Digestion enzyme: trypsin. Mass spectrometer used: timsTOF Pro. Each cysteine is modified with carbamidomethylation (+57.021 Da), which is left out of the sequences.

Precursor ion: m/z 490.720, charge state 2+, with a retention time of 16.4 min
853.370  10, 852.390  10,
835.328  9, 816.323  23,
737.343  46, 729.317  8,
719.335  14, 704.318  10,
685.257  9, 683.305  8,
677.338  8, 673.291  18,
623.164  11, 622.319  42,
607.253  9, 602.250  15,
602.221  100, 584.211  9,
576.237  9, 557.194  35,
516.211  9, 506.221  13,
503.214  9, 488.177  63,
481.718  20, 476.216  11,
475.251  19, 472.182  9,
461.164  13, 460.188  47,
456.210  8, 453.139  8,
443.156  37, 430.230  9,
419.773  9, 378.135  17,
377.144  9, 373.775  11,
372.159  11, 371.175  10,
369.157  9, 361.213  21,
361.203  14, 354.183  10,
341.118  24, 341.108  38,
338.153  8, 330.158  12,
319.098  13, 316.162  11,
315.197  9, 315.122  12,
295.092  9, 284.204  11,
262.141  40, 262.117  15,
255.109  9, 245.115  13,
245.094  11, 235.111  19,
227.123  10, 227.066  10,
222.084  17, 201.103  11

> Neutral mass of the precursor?
Evaluating 2 × (m/z − 1.00728) gives 979.425 Da.

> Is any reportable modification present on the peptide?
None.

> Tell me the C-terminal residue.
The residue is lysine (K).

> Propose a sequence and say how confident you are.
QDDFNVDK [confident]

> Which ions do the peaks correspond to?
| m/z | ion |
|---|---|
| 262.14 | y2 |
| 361.21 | y3 |
| 475.25 | y4 |
| 622.32 | y5 |
| 737.34 | y6 |
| 852.39 | y7 |
| 245.12 | y2-NH3 |
| 719.34 | y6-H2O |
| 227.07 | b2-NH3 |
| 341.11 | b3-H2O |
| 488.18 | b4-H2O |
| 602.22 | b5-H2O |
| 816.32 | b7-H2O |
| 481.72 | prec-H2O++ |
| 377.14 | internal-DFN |
| 476.22 | internal-DFNV |

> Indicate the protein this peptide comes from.
Thyroxine-binding globulin (LOC116057263, A0A8D0AXP5, Sander lucioperca), residues 207 to 214; it is shared, with other genes numbering 1.

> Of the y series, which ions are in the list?
y2, y3, y4, y5, y6 and y7.

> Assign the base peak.
m/z 602.221 is due to b5-H2O, that is, the first 5 residues (QDDFN), charge 1+ after loss of water.

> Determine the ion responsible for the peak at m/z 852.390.
The signal at m/z 852.390 corresponds to y7, namely the last 7 residues (DDFNVDK), charge 1+.